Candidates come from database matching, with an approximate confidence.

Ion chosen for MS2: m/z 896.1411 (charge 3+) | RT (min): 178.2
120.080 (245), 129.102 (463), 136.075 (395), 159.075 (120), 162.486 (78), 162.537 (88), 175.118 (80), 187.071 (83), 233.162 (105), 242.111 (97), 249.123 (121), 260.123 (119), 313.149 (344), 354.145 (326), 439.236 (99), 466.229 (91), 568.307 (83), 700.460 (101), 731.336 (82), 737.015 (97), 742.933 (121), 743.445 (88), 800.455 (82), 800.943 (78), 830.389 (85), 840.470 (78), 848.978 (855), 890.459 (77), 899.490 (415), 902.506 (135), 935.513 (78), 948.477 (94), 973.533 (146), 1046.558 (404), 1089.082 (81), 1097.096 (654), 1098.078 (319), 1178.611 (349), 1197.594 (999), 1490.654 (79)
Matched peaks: y(1) (175.118); y(6) (700.460); y(13) 2+ (742.933); y(14) 2+ (800.455); y(15) 2+ (848.978); y(16) 2+ (899.490); y(18) 2+ (1046.558); y(19) 2+ (1097.096); y(20) 2+ (1178.611); b(2) (159.075); b(3) (260.123); y(15)-NH3 2+ (840.470); b(3)-H2O (242.111); b(4)-H2O (313.149); p-NH3 3+ (890.459); internal-TF (249.123); internal-PN(deam)NIK (568.307); imm F (120.080); imm Y (136.075)
Assignment: TGTAYTFFTPN(deam)NIKQVSDLISVLR
How sure: 65%
Alternatives: TGTAYTFFTPNN(deam)IKQVSDLISVLR 15%; TGTAYTFFTPNNIKQ(deam)VSDLISVLR 10%
From protein: Probable ATP-dependent RNA helicase DDX5 (DDX5, P17844); Residues: 438-461; Organism: Homo sapiens; Observed mass: 2685.401 Da

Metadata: Sample species: Homo sapiens. Conditions of this sample: material: UPS1 protein standard spike-in; dose: 100 fmol UPS1; method: Q Exactive shotgun LC-MS/MS. Proteins were subjected to digestion with trypsin. Fragmentation mode: HCD.